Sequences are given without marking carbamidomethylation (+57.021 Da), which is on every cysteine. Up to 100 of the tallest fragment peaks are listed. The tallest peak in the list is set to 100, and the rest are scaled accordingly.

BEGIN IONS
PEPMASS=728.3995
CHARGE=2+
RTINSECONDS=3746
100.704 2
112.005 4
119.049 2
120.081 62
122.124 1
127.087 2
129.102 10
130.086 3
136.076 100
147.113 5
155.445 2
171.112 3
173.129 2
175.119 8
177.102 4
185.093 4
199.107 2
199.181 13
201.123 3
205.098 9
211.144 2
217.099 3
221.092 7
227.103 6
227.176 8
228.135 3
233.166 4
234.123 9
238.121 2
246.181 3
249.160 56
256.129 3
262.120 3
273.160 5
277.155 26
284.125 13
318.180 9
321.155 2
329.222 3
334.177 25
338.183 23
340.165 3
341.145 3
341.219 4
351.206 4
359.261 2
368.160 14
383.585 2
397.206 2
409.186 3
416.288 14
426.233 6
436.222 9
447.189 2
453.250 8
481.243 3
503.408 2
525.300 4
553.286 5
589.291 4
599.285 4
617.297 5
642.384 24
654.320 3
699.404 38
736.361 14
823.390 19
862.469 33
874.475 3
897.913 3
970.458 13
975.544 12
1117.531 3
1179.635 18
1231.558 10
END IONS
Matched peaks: 147.113: y1+ +K | 246.181: y2+ +V | 359.261: y3+ +L | 416.288: y4+ +G | 642.384: y6+ +PE | 699.404: y7+ +G | 862.469: y8+ +Y | 975.544: y9+ +L | 1179.635: y11+ +GF | 277.155: b2+ +LY | 334.177: b3+ +G | 481.243: b4+ +F | 129.102: y1-H2O+ | 130.086: y1-NH3+ | 249.160: a2+ | 453.250: a4+ | 171.112: int GL | 177.102: int GF-CO | 199.107: int PE-CO | 205.098: int GF | 221.092: int YG | 227.103: int PE | 284.125: int GPE | 318.180: int GFL | 341.145: int GPEG | 368.160: int YGF | 397.206: int PEGL | 447.189: int YGPE | 120.081: imm. F | 136.076: imm. Y
Candidates:
  LYGFLYGPEGLVK, high
Molecular formula: C72H106N14O18
Monoisotopic mass: 1454.7810 Da
Bond coverage: 10 of 12
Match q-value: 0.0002
Neutral mass: 1454.784 Da
Residues whose order the peaks leave open: L1-Y2, P8-E9
Further peaks fit a co-eluting peptide: LLNFFSPVSDYR, 2+, precursor 729.38. Ions: 175.119: y1+ | 227.176: b2+ | 338.183: y2+ | 341.219: b3+ | 736.361: y6+ | 823.390: y7+ | 970.458: y8+ | 1117.531: y9+

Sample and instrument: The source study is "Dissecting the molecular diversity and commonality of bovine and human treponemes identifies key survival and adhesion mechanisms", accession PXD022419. Conditions of this sample: organism: Treponema pedis; material: cell pellet. The digestion used trypsin. MS instrument: Q Exactive.